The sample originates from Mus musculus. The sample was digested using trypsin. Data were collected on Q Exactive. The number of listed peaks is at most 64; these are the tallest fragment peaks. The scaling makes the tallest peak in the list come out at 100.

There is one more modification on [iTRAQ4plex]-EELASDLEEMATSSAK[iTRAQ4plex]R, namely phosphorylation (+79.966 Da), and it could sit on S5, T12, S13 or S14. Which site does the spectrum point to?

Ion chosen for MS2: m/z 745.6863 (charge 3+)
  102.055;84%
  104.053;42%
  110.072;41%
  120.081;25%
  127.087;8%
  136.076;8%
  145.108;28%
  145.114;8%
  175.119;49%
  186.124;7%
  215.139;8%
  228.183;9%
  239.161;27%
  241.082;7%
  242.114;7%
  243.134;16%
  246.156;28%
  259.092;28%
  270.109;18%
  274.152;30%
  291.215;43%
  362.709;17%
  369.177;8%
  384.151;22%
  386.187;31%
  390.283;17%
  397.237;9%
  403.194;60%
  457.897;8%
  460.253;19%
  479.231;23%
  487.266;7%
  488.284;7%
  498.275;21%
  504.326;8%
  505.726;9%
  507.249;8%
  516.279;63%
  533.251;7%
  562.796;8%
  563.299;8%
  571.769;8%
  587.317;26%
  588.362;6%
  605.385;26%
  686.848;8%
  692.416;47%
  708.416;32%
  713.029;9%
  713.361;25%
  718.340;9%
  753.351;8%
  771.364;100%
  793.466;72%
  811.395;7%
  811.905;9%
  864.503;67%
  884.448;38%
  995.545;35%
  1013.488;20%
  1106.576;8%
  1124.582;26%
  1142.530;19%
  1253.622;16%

When tested against y6 at 793.466, y7 at 864.503 and y8 at 995.545, the placement at S5 holds and the placement at T12 does not. What is seen for y5 at 692.416, y6 at 793.466 and y7 at 864.503 fits S5 and does not fit S13. The evidence from y5 at 692.416, y6 at 793.466 and y7 at 864.503 fits S5 and not S14. The modified residue is S5: [iTRAQ4plex]-EELAS[Phospho]DLEEMATSSAK[iTRAQ4plex]R.

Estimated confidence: confident
Explained peaks:
102.055: imm(E)
104.053: imm(M)
145.108: tag ion
175.119: y1
215.139: internal-EL-CO
241.082: internal-EE-H2O
243.134: internal-EL
246.156: a1
259.092: internal-EE
274.152: b1
397.237: y6 2+
403.194: b2
488.284: a3
498.275: y8 2+
516.279: b3
562.796: y9 2+
563.299: y9 2+ M+1
587.317: b4
588.362: y4-NH3
605.385: y4
692.416: y5
713.029: precursor-H3PO4 3+
771.364: b6-H3PO4
793.466: y6
811.395: y14-H3PO4 2+
864.503: y7
884.448: b7-H3PO4
995.545: y8
1013.488: b8-H3PO4
1106.576: y9-H2O
1124.582: y9
1142.530: b9-H3PO4
1253.622: y10